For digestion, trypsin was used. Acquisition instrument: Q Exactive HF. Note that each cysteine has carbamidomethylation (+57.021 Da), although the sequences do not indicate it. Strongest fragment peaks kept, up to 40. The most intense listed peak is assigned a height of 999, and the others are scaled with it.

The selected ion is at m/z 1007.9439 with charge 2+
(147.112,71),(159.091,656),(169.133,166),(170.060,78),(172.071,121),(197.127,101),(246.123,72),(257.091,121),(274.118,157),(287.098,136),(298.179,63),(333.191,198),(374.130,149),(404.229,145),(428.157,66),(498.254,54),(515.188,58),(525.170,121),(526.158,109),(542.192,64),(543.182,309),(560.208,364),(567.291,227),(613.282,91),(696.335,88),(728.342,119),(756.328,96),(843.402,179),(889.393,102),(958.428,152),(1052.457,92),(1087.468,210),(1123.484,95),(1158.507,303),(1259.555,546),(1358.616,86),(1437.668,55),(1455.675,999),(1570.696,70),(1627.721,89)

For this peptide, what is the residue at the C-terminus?
Lysine, written K.

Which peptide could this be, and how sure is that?
WSNGDPVTAEDFEYAWK, 99%

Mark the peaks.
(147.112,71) [y1],(159.091,656) [imm(W)],(169.133,166) [PV-CO internal],(170.060,78) [n/a],(172.071,121) [NG internal],(197.127,101) [PV internal],(246.123,72) [a2],(257.091,121) [n/a],(274.118,157) [b2],(287.098,136) [NGD internal],(298.179,63) [n/a],(333.191,198) [y2],(374.130,149) [SNGD internal],(404.229,145) [y3],(428.157,66) [b4-NH3],(498.254,54) [PVTAE internal],(515.188,58) [n/a],(525.170,121) [n/a],(526.158,109) [n/a],(542.192,64) [n/a],(543.182,309) [b5-NH3],(560.208,364) [b5],(567.291,227) [y4],(613.282,91) [PVTAED internal],(696.335,88) [y5],(728.342,119) [y12²⁺],(756.328,96) [b7],(843.402,179) [y6],(889.393,102) [n/a],(958.428,152) [y7],(1052.457,92) [n/a],(1087.468,210) [y8],(1123.484,95) [n/a],(1158.507,303) [y9],(1259.555,546) [y10],(1358.616,86) [y11],(1437.668,55) [y12-H2O],(1455.675,999) [y12],(1570.696,70) [y13],(1627.721,89) [y14]

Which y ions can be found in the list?
y1, y2, y3, y4, y5, y6, y7, y8, y9, y10, y11, y12, y13 and y14.